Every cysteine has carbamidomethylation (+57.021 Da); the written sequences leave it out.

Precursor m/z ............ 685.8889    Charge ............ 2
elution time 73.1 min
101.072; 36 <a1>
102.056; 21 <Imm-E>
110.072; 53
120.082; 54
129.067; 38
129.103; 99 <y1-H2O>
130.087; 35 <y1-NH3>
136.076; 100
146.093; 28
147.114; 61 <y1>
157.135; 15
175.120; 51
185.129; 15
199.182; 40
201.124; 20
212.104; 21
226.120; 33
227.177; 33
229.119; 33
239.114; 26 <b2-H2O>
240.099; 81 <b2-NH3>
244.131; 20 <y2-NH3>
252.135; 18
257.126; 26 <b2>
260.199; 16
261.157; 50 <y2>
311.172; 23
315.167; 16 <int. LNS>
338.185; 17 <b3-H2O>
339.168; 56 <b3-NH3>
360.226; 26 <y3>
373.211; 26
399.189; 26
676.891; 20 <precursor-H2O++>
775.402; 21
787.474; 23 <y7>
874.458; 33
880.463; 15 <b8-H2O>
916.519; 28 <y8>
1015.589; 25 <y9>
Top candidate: QQVVELNSIVNK [99%]
Modifications: none | Calculated monoisotopic mass: 1369.7565 Da | Precursor mass error: +4.9 ppm | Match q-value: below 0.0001 | Protein: Protein SEY1 (SEY1, A0A8H6BZK2) | Precursor neutral mass: 1369.763 Da | Residues whose order the peaks leave open: L6-I9

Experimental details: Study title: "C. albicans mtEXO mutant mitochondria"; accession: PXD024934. The sample was sourced from Candida albicans. The digestion used trypsin. Data were collected with HCD fragmentation on LTQ Orbitrap Elite.